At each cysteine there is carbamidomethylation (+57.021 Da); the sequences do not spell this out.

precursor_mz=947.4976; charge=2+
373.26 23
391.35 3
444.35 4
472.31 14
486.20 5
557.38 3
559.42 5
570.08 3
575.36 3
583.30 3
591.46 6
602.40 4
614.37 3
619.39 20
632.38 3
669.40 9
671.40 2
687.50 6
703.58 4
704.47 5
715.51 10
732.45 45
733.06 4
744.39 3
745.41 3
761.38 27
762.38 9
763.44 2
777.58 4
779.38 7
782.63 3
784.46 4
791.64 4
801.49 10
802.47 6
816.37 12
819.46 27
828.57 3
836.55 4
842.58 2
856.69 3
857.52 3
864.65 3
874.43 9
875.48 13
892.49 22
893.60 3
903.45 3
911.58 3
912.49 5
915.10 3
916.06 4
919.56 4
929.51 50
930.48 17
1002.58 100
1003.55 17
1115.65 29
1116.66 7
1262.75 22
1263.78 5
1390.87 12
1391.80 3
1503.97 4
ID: ENM(+15.99)IQFLPQSMSLLVK
Chance of being right: 99%
Chemical formula: C84H140N20O25S2 | Error: +3.5 ppm | Matched intensity: 51% | Bond coverage: 8 of 15 | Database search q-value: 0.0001 | Protein's organism: Magallana gigas | Neutral mass: 1892.981 Da | Stretches of unproven order: E1-M3, P8-Q9, S10-M11, L13-K16
Annotation:
m/z 373.26: b3-H2O
m/z 472.31: y4
m/z 486.20: b4-H2O
m/z 559.42: y5
m/z 614.37: b5-H2O
m/z 632.38: b5
m/z 761.38: b6-H2O
m/z 777.58: y7
m/z 779.38: b6
m/z 874.43: b7-H2O
m/z 875.48: b7-NH3
m/z 892.49: b7
m/z 893.60: b7 iso1
m/z 1002.58: y9
m/z 1003.55: y9 iso1
m/z 1115.65: y10
m/z 1116.66: y10 iso1
m/z 1262.75: y11
m/z 1263.78: y11 iso1
m/z 1390.87: y12
m/z 1391.80: y12 iso1
m/z 1503.97: y13

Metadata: Sampled organism(s): Magallana gigas. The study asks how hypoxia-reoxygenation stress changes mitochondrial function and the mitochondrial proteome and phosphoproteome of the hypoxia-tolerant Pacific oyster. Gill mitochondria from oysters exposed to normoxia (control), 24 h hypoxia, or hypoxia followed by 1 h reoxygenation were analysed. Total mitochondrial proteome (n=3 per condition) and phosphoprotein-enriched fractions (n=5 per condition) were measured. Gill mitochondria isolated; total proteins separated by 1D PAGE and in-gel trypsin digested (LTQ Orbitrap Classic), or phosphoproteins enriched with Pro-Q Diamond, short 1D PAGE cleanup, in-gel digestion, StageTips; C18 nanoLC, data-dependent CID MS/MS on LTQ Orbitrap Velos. Recorded for this sample: material: gill mitochondria; extract: phosphoprotein-enriched mitochondrial proteins. The enzyme used for digestion was trypsin. Fragment masses are of low resolution, good to about 0.5 m/z.